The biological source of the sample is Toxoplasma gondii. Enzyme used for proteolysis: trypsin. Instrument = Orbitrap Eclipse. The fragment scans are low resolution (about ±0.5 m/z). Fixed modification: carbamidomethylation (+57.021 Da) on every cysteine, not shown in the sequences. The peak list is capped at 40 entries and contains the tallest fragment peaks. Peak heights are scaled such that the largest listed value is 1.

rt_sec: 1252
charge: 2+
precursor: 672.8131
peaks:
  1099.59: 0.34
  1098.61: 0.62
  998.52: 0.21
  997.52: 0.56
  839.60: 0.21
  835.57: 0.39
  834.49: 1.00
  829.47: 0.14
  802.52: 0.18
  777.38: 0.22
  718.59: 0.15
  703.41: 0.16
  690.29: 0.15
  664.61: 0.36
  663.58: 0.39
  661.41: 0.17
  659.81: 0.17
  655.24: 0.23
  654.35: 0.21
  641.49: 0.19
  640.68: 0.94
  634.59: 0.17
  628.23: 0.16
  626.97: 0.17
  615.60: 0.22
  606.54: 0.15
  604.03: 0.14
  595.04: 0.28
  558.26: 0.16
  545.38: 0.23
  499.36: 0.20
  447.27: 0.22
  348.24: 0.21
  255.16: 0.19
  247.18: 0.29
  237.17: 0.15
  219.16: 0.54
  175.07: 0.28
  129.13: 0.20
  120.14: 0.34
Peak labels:
175.07: y1
447.27: y4
690.29: y6
777.38: y7
834.49: y8
997.52: y9
499.36: y9++
1098.61: y10
247.18: b2
348.24: b3
655.24: b6
558.26: y5-H2O
219.16: a2
663.58: precursor-H2O++
120.14: immonium F
835.57: y8 M+1
998.52: y9 M+1
1099.59: y10 M+1
What it could be:
* VFTYGSNESGQR - 0.99
PTMs: none; Calculated mass: 1343.6106 Da; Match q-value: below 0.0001; Protein match: Regulator of chromosome condensation (RCC1) repeat-containing protein (TGME49_280770, A0A125YQT3); Residues: 341-352; Protein's organism: Toxoplasma gondii; Observed mass: 1343.612 Da; Order taken from the database: V1-F2, N7-E8, S9-Q11